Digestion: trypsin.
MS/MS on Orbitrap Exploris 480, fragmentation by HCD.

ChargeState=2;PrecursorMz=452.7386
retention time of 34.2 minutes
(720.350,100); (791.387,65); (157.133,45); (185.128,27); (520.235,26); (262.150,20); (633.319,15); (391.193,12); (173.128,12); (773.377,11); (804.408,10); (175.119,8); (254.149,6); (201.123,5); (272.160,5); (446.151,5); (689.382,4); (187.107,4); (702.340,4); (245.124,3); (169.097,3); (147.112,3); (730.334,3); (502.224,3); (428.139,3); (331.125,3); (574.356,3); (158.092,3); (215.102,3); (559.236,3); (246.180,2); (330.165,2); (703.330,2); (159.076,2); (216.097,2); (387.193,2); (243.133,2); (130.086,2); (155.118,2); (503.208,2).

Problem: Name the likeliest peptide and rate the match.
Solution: IASLEESR (prob. 0.99)

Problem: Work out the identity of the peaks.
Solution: 175.119 [y1 +R], 262.150 [y2 +S], 391.193 [y3 +E], 520.235 [y4 +E], 633.319 [y5 +L], 720.350 [y6 +S], 791.387 [y7 +A], 185.128 [b2 +IA], 272.160 [b3 +S], 158.092 [y1-NH3], 245.124 [y2-NH3], 502.224 [y4-H2O], 503.208 [y4-NH3], 702.340 [y6-H2O], 703.330 [y6-NH3], 773.377 [y7-H2O], 387.193 [y7-H2O(2+)], 254.149 [b3-H2O], 157.133 [a2], 159.076 [AS internal], 173.128 [SL-CO internal], 201.123 [SL internal], 243.133 [LE internal], 330.165 [SLE internal]